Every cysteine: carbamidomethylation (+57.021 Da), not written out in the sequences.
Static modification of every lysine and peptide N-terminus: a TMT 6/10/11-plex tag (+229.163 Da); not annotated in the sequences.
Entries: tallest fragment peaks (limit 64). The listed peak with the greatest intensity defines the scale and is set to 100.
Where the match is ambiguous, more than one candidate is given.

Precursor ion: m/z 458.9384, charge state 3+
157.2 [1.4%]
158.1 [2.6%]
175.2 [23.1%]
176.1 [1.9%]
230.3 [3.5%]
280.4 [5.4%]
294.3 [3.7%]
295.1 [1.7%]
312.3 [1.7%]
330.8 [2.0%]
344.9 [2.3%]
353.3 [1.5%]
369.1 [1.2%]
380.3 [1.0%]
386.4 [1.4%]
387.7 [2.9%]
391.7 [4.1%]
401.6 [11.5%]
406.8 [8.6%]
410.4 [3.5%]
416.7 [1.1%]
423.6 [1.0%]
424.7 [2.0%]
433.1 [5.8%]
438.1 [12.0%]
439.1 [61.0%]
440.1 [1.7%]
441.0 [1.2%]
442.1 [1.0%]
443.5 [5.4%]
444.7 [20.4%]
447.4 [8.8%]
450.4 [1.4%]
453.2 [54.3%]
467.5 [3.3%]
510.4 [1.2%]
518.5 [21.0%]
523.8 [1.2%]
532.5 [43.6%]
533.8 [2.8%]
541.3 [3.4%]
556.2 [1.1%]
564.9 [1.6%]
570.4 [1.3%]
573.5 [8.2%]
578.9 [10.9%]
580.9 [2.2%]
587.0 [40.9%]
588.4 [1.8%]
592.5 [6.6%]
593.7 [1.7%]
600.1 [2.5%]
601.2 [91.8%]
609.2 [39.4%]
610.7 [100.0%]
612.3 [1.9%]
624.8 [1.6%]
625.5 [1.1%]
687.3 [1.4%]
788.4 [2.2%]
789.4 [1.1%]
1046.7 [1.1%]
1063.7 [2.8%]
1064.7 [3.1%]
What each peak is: y1-17 158.1; y1 175.2; p-18^3+ 453.2; b5^2+ 532.5; y4 573.5; b6^2+ 601.2; y6 788.4; y6 iso1 789.4; b5 1063.7
Likeliest peptide: KTNNFHR (prob. 0.99)
Modifications: only the fixed ones
Molecular formula: C55[13C]8H101N17[15N]2O15
Precursor error: +0.0 ppm
Cleavages seen: 4 of 6
Source protein: Ribosomal protein L32 (PAPYR_203, A0ABQ8UV44)
Position in protein: 8-14
Organism: Paratrimastix pyriformis
Neutral mass: 1373.793 Da
Stretches of unproven order: T2-N3, N4-F5

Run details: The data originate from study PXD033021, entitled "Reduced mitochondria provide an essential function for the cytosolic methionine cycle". The sample analysed here came from Paratrimastix pyriformis. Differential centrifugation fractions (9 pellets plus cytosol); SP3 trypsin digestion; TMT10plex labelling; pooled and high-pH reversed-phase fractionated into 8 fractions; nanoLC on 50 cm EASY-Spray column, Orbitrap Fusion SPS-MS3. Conditions of this sample: material: cells; tmt channels: differential centrifugation subcellular fractions (LOPIT). The digesting enzyme was trypsin. Setup: Orbitrap Fusion, CID. MS2 resolution: low (0.5 m/z tolerance).